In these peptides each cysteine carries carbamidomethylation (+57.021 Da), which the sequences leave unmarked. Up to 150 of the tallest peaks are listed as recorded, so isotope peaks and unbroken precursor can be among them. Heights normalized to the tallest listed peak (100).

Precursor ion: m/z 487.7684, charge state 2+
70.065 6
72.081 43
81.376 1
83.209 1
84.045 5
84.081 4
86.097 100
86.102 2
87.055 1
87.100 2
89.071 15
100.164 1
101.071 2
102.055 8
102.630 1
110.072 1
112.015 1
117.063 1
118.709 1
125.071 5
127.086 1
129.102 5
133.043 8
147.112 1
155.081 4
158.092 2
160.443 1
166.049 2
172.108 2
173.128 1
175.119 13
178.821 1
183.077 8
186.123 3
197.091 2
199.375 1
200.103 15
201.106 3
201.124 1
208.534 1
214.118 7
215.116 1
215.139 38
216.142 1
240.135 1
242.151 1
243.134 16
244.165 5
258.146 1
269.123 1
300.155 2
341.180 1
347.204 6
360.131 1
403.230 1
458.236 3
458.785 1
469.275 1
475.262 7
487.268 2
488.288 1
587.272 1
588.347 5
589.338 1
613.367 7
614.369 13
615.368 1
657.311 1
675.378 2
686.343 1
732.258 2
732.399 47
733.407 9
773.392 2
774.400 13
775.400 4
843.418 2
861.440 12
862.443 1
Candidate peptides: {"LEGSLQATR": "99%"}
Theoretical neutral mass: 973.5193 Da | Error: +3.1 ppm | Intensity explained: 61% | Cleavages seen: 7 of 8 | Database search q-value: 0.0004 | Protein match: Claudin (CLDN1, A0A674GEF9) | Protein's organism: Taeniopygia guttata | Residues whose order the peaks leave open: A7-T8
Assigned peaks:
175.119 y1
347.204 y3
475.262 y4
588.347 y5
675.378 y6
732.399 y7
861.440 y8
243.134 b2
300.155 b3
158.092 y1-NH3
458.236 y4-NH3
215.139 a2
172.108 internal QA-CO
173.128 internal SL-CO
200.103 internal QA
201.124 internal SL
240.135 internal GSL-H2O
242.151 internal LQ
258.146 internal GSL
84.045 E-H2O immonium
86.097 L/I immonium
101.071 Q immonium
102.055 E immonium
87.100 L/I immonium isotope
201.106 internal QA isotope
216.142 a2 isotope
733.407 y7 isotope
862.443 y8 isotope

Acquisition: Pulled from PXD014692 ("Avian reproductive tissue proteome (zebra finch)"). Sampled organism(s): Taeniopygia guttata. Experimental condition: run type: fraction series; extract: RIPA buffer protein extract, SDS-PAGE in-gel tryptic digest. Proteins were proteolysed with trypsin. The measurements used Q Exactive as the mass spectrometer and HCD for fragmentation.